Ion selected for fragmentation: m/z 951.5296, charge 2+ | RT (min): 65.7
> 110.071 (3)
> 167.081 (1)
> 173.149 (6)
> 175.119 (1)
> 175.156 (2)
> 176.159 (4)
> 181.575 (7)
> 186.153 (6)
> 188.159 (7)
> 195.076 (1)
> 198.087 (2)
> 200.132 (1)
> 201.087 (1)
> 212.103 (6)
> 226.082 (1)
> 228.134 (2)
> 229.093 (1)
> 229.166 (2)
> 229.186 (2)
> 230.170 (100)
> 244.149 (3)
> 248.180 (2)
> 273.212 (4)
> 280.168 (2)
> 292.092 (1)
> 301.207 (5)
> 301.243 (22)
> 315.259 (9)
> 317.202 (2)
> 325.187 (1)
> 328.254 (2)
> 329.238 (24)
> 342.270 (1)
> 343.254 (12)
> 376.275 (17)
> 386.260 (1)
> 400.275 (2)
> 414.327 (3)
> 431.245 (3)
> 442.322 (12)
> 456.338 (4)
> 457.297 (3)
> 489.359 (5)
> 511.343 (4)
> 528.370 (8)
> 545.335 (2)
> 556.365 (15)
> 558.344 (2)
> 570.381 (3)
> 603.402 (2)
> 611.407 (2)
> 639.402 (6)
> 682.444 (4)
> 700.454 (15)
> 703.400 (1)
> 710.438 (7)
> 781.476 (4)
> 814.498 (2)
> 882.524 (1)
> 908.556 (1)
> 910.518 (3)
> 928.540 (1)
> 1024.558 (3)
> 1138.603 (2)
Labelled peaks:
* 376.275 = y1
* 489.359 = y2
* 603.402 = y3
* 700.454 = y4
* 814.498 = y5
* 928.540 = y6
* 329.238 = b1
* 442.322 = b2
* 556.365 = b3
* 703.400 = b4
* 682.444 = y4-18
* 639.402 = b4-64
* 710.438 = b5-64
* 781.476 = b6-64
* 910.518 = b7-64
* 1024.558 = b8-64
* 1138.603 = b9-64
* 301.243 = a1
* 414.327 = a2
* 528.370 = a3
* 325.187 = internal PNI
* 230.170 = intact tag
Peptide call: [+229.1629]-VLNM[+15.9949]AAENNPNIK[+229.1629], probability 99%
Theoretical neutral mass: 1901.0446 Da | Intensity explained: 67% | Cleavages seen: 10 of 12 | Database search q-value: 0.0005

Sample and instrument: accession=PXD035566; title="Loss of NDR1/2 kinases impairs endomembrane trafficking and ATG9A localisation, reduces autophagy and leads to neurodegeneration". organism=Mus musculus. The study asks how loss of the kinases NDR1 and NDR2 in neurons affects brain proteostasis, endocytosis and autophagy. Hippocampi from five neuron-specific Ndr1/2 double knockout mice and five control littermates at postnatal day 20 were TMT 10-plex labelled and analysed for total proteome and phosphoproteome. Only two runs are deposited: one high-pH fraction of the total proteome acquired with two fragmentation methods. Experimental condition: strain: C57BL/6J background; material: hippocampus; time: postnatal day 20; extract: total proteome (phospho-enrichment flow-through), high-pH reversed-phase fraction; tmt mix: 5 control and 5 Ndr1/2 double knockout hippocampi; fraction: high-pH fraction 4. Proteins were digested with trypsin. Acquired on Orbitrap Eclipse with HCD.